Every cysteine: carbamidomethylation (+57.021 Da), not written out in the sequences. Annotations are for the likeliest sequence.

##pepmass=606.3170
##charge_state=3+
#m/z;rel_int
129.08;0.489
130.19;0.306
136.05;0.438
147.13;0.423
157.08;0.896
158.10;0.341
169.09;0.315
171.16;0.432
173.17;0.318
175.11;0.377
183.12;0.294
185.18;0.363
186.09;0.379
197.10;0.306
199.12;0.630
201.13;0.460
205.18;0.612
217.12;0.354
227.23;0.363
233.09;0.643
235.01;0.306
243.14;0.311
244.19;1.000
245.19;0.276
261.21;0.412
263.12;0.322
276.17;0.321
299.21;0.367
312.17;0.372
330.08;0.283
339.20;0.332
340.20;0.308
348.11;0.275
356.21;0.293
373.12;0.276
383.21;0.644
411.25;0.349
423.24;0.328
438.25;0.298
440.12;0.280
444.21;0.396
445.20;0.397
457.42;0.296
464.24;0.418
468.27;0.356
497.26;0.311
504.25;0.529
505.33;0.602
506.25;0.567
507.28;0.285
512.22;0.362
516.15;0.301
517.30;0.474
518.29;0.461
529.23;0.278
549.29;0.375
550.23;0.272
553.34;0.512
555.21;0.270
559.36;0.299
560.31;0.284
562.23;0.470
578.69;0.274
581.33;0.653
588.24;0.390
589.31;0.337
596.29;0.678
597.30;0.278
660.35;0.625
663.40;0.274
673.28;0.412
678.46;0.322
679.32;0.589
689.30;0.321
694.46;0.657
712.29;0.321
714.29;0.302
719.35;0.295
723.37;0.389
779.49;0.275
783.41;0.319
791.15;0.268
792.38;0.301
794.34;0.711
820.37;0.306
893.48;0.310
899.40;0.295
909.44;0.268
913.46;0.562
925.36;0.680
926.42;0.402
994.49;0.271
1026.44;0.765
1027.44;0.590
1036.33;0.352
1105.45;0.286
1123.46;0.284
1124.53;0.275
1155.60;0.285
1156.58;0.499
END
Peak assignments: 1026.44 -> y9; 794.34 -> y7; 925.36 -> y8; 694.46 -> b6; 581.33 -> b5; 1027.44 -> y9 M+1; 679.32 -> y6; 129.08 -> y1-H2O; 562.23 -> y10^2+; 147.13 -> y1; 464.24 -> y4; 926.42 -> y8 M+1; 512.22 -> b9^2+; 468.27 -> b4; 339.20 -> b3; 438.25 -> b8-NH3^2+ or b8-H2O^2+; 1105.45 -> y10-H2O; 1123.46 -> y10
Peptide: PKLEIIPTMDSQSETK (99%)
Chemical formula: C78H133N19O28S | Calculated monoisotopic mass: 1815.9288 Da | Share of listed intensity explained: 22% | Cleavages seen: 10 of 15 | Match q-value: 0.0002 | Protein match: Aldehyde decarbonylase (Tery_2280, Q112R8) | Order not fixed by the main ion series: P1-L3, S11-Q12, S13-T15

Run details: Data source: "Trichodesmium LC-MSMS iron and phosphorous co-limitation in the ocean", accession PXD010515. The analysed material came from Trichodesmium erythraeum IMS101. Recorded for this sample: strain: IMS101. Cleavage enzyme: trypsin. These spectra were measured on Orbitrap Fusion. MS2 resolution: low (0.5 m/z tolerance).